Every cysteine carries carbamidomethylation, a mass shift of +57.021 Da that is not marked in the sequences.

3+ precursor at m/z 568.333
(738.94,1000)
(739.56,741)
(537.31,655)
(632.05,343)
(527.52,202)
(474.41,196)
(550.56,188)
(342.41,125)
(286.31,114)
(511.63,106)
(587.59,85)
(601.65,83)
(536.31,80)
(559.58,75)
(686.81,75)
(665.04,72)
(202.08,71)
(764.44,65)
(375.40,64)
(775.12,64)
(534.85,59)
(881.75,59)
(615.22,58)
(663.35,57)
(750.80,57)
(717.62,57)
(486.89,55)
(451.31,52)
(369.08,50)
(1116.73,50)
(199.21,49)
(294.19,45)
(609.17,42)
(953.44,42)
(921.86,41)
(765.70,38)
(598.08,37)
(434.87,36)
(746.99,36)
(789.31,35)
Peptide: LIDVLENRYLVLSR [99%]
Modified residues: none
Elemental formula: C77H131N21O22
Calculated mass: 1701.9778 Da
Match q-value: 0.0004
Taxon: Homo sapiens
Residues whose order the peaks leave open: L5-Y9, L12-R14
Fragment ions: 342.41 [b3], 375.40 [y3], 474.41 [y4], 587.59 [y5], 632.05 [y10++], 665.04 [b11++], 738.94 [y12++], 1116.73 [b9]

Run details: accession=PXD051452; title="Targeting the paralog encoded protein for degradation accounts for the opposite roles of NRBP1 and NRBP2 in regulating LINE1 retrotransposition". Sample: Homo sapiens. Sample details: strain: MCF-7; material: cells; extract: immunoprecipitate, in-gel trypsin digest. Digestion: trypsin. MS2 resolution: low (0.5 m/z tolerance).